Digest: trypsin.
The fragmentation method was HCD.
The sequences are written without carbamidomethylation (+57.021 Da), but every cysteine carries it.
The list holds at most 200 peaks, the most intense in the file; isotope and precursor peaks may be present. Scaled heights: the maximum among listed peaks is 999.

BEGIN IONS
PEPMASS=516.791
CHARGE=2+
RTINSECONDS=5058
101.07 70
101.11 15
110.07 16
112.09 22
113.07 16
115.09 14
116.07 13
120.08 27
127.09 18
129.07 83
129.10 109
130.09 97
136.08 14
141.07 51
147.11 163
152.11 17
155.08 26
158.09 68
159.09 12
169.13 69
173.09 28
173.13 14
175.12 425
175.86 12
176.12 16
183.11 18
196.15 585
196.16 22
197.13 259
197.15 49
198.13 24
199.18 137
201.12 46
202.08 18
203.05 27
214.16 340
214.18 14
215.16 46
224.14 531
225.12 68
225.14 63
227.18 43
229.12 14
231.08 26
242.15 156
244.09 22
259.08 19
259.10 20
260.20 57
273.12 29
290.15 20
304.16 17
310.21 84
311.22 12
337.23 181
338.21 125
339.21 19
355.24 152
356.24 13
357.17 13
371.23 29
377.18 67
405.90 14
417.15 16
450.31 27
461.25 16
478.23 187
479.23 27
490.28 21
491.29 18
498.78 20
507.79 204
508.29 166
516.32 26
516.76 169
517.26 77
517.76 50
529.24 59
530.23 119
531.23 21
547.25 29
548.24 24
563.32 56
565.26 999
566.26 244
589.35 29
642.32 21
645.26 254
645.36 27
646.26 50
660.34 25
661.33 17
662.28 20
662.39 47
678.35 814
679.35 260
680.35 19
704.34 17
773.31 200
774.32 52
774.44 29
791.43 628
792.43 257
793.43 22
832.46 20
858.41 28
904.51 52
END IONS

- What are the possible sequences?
  - QLIISTSDR [0.99]

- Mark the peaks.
  * 175.12 = y1 +R
* 290.15 = y2 +D
* 377.18 = y3 +S
* 478.23 = y4 +T
* 565.26 = y5 +S
* 678.35 = y6 +I
* 791.43 = y7 +I
* 904.51 = y8 +L
* 242.15 = b2 +QL
* 355.24 = b3 +I
* 158.09 = y1-NH3
* 273.12 = y2-NH3
* 547.25 = y5-H2O
* 548.24 = y5-NH3
* 660.34 = y6-H2O
* 224.14 = b2-H2O
* 225.12 = b2-NH3
* 337.23 = b3-H2O
* 338.21 = b3-NH3
* 450.31 = b4-H2O
* 101.07 = a1
* 214.16 = a2
* 507.79 = prec-H2O 2+
* 173.13 = internal IS-CO
* 183.11 = internal IS-H2O
* 199.18 = internal LI-CO
* 201.12 = internal IS
* 227.18 = internal LI
* 112.09 = immonium R-NH3
* 176.12 = y1 M+1
* 215.16 = a2 M+1
* 225.14 = b2-H2O M+1
* 339.21 = b3-NH3 M+1
* 479.23 = y4 M+1
* 508.29 = prec-H2O 2+ M+1
* 566.26 = y5 M+1
* 679.35 = y6 M+1
* 680.35 = y6 M+2
* 792.43 = y7 M+1
* 793.43 = y7 M+2

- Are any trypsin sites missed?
  The peptide contains none.